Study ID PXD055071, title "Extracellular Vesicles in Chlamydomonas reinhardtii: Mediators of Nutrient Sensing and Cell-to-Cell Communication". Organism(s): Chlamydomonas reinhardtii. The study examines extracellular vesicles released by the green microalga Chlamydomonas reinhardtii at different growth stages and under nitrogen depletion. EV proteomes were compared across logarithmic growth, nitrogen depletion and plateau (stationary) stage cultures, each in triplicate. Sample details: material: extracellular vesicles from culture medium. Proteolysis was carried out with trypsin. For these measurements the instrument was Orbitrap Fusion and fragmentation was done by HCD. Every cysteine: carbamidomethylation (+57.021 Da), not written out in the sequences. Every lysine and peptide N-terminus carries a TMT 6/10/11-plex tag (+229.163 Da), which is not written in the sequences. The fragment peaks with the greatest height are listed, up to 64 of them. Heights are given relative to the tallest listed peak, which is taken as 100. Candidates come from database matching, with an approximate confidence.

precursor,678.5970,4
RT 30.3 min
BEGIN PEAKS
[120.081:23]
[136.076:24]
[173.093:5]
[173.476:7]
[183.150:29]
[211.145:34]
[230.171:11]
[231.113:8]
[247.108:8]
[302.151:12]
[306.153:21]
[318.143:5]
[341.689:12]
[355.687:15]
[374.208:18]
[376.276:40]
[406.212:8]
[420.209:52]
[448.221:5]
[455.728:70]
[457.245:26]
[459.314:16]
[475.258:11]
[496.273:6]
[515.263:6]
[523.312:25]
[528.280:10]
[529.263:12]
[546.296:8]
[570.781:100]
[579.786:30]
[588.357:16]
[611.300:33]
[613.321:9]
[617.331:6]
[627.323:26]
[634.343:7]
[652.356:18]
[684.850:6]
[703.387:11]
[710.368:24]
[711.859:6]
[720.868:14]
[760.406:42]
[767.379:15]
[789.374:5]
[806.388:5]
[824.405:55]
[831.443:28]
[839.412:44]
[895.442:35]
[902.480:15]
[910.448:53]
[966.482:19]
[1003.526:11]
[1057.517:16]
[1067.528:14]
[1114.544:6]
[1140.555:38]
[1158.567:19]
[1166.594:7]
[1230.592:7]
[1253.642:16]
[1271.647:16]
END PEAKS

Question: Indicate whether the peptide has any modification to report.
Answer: Yes, this peptide carries oxidation on M19.

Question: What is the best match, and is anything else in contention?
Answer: HEDVEAFTIPLYTAAGDEM[Oxidation]K, 99%

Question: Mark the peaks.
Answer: 120.08 immonium F; 136.08 immonium Y; 173.09 int TA; 183.15 int IP-CO; 211.15 int IP; 230.17 cleaved tag; 306.15 b3++; 355.69 b4++; 374.21 int PLY; 376.28 y1; 420.21 b5++; 448.22 y6++; 455.73 b6++; 459.31 y2-CH4SO; 475.26 int PLYT; 496.27 b2; 523.31 y2; 529.26 b7++; 546.30 int PLYTA; 570.78 b8-H2O++; 579.79 b8++; 588.36 y3-CH4SO; 611.30 b3; 617.33 int PLYTAA; 627.32 b9-H2O++; 634.34 y3-H2O; 652.36 y3; 684.85 b10++; 703.39 y4-CH4SO; 710.37 b4; 711.86 y11-H2O++; 720.87 y11++; 760.41 y5-CH4SO; 767.38 y4; 806.39 y5-H2O; 824.41 y5; 831.44 y6-CH4SO; 839.41 b5; 895.44 y6; 902.48 y7-CH4SO; 910.45 b6; 966.48 y7; 1003.53 y8-CH4SO; 1057.52 b7; 1067.53 y8; 1140.56 b8-H2O; 1158.57 b8; 1166.59 y9-CH4SO; 1230.59 y9; 1253.64 b9-H2O; 1271.65 b9

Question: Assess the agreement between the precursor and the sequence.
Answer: Compared with the calculated m/z (678.5964), the error amounts to +0.9 ppm.

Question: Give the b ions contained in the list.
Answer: b2, b3, b4, b5, b6, b7, b8, b9 and b10.